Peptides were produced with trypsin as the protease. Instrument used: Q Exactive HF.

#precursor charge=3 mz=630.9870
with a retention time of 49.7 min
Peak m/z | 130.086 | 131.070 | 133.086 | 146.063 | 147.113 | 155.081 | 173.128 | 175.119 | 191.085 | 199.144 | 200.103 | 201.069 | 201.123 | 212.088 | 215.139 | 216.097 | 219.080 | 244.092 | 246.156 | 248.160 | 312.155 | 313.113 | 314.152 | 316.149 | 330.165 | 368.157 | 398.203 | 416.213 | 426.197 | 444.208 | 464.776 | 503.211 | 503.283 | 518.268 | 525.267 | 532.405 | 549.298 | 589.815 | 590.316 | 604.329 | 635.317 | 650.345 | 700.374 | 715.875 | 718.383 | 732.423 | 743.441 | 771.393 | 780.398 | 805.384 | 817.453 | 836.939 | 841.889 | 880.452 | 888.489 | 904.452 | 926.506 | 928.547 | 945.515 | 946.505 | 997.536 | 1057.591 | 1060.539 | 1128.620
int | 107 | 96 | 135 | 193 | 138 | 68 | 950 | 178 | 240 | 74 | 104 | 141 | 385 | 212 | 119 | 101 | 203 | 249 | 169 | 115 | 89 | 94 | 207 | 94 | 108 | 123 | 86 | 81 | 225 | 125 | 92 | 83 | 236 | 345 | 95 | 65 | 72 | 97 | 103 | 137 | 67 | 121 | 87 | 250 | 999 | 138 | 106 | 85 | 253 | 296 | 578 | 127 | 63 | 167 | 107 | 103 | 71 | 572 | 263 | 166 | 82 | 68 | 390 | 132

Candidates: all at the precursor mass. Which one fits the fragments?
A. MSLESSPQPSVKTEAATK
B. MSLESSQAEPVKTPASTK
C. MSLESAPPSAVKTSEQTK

B (MSLESSQAEPVKTPASTK). Matching b and y ions: 7 for A, 14 for B and 8 for C.

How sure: very strong
Peaks accounted for: y1 147.113, y2 248.160, y5 503.283, y6 604.329, y7 732.423, y9 928.547, y9 2+ 464.776, y10 1057.591, y11 1128.620, y14 2+ 715.875, y15 2+ 780.398, y16 2+ 836.939, y17 2+ 880.452, b2 219.080, y1-NH3 130.086, y15-H2O 2+ 771.393, b2-H2O 201.069, b3-H2O 314.152, a2 191.085, internal SLE-H2O 312.155, internal SLE 330.165, internal QAEP 426.197